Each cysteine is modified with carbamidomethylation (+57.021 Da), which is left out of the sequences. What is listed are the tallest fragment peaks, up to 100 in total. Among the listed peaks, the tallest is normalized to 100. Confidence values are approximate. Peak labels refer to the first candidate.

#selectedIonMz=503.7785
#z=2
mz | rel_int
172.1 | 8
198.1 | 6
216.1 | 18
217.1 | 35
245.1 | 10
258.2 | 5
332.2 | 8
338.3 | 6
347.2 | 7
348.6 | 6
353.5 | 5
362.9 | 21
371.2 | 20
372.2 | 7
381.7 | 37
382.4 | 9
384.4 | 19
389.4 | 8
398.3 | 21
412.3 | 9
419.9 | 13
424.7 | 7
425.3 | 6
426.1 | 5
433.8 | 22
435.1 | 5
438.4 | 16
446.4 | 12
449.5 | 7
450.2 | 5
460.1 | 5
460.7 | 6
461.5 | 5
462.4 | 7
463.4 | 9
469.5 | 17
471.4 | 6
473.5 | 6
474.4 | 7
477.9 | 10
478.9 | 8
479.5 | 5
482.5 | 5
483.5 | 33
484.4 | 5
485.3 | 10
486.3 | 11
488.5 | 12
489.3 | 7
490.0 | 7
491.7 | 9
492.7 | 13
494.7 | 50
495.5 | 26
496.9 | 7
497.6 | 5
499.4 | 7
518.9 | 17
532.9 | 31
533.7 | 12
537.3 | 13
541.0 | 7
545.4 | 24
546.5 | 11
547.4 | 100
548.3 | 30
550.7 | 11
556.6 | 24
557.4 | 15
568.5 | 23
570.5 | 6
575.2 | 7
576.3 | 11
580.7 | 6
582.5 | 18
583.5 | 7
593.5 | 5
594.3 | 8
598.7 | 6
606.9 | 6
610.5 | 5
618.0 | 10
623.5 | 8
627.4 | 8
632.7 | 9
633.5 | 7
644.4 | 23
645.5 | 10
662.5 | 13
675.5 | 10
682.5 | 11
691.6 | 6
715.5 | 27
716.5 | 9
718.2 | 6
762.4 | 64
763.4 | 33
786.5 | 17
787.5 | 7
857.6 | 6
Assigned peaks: a2 217.1; b2 245.1; b3 332.2; y6²⁺ 381.7; y7²⁺ 438.4; precursor-H2O²⁺ 494.7; y4 547.4; y4 13C 548.3; y5 675.5; y6 762.4; y6 13C 763.4; y7-H2O 857.6
Candidate sequences:
* MISKPFQR: 0.90
Modifications: none
Calculated monoisotopic mass: 1005.5430 Da
Mass error: -0.5 ppm
Explained intensity: 30%
Cleavages seen: 4 of 7
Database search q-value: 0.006
Protein's organism: Chlamydomonas reinhardtii

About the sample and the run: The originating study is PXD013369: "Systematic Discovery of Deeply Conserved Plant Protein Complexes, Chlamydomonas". The specimen is from Chlamydomonas reinhardtii. Recorded for this sample: run type: fraction series; strain: UTEX 2337 (cell wall-less); material: whole cells; extract: nuclear extract (CelLytic PN kit); method: size exclusion fractionation (BioSep-SEC-s4000), Orbitrap Fusion; fraction: 27. Proteolysis was carried out with trypsin. Fragment masses are of low resolution, good to about 0.5 m/z.